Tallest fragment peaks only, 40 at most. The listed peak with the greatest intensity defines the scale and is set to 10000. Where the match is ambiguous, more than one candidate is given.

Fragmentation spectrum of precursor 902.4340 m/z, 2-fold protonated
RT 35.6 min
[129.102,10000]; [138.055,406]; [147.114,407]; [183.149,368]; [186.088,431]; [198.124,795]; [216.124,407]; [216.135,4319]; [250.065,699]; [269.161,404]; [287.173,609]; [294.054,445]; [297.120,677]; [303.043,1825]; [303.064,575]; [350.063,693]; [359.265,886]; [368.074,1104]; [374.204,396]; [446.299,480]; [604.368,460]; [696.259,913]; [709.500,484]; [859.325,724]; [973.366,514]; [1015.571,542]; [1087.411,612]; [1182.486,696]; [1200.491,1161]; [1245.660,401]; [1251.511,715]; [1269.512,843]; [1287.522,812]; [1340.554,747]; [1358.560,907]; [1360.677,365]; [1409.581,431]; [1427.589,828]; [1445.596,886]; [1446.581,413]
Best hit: EGQEDHYNNLSASKVL
How sure: confident
Elemental formula: C76H118N22O29 | Precursor error: +5.5 ppm | Explained intensity: 36% | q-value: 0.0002 | Protein match: Keratin, type I cytoskeletal 19 (KRT19, P08727) | Residues: 385-400 | Species: Homo sapiens | Termini: one end was not made by the enzyme
Fragment annotation:
- y3 +KVL, 359.265
- y4 +S, 446.299
- y6 +SA, 604.368
- y11, 1245.660
- y12 +D, 1360.677
- b6, 696.259
- b7 +Y, 859.325
- b8 +N, 973.366
- b9 +N, 1087.411
- b10 +L, 1200.491
- b11 +S, 1287.522
- b12 +A, 1358.560
- b13 +S, 1445.596
- b3-18, 297.120
- b10-18, 1182.486
- b11-18, 1269.512
- b12-18, 1340.554
- b13-18, 1427.589
- int. ASK-18, 269.161
- int. ASK, 287.173
- int. SASK, 374.204

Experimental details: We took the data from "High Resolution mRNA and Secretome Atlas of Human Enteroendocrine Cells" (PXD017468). Sample from Homo sapiens. Conditions of this sample: material: organoid conditioned medium; treatment: forskolin; dose: 10 µM; time: 24 h secretion after 5 days differentiation; extract: 10 kDa filtrate, endogenous peptides. Proteins were cut into peptides with trypsin. Fragment spectra were generated by HCD and measured on Q Exactive HF.